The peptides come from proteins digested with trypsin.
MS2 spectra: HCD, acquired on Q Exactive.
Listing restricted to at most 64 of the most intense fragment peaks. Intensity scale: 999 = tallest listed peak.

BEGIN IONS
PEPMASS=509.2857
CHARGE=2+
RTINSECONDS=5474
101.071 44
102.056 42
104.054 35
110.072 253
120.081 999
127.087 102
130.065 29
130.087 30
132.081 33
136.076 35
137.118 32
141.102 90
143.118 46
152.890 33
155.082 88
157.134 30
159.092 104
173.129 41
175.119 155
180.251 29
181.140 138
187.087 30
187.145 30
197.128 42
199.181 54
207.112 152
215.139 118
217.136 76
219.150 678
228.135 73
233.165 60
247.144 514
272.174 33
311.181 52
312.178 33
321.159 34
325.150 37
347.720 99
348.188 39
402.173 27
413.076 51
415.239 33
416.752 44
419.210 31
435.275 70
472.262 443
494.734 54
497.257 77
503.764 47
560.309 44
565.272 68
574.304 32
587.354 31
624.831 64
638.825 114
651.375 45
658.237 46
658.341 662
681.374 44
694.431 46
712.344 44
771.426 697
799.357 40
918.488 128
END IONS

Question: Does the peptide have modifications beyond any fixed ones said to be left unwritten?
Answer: Yep: a heavy SILAC label on R8.

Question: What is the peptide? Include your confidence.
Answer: VFLWGSFR[Label:13C(6)], 99%

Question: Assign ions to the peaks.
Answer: 120.08 -> immonium F; 771.43 -> y6; 219.15 -> a2; 658.34 -> y5; 247.14 -> b2; 472.26 -> y4; 181.14 -> y1; 918.49 -> y7; 159.09 -> immonium W; 311.18 -> y2-NH3; 321.16 -> y5-NH3++; 415.24 -> y3

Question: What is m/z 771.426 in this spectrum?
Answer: You are looking at y6 at m/z 771.426, which corresponds to the last 6 residues (LWGSFR), charge 1+.

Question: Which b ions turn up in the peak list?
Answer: b2.

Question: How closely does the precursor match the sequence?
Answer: Since the calculated m/z is 509.2842, the error works out to +2.9 ppm.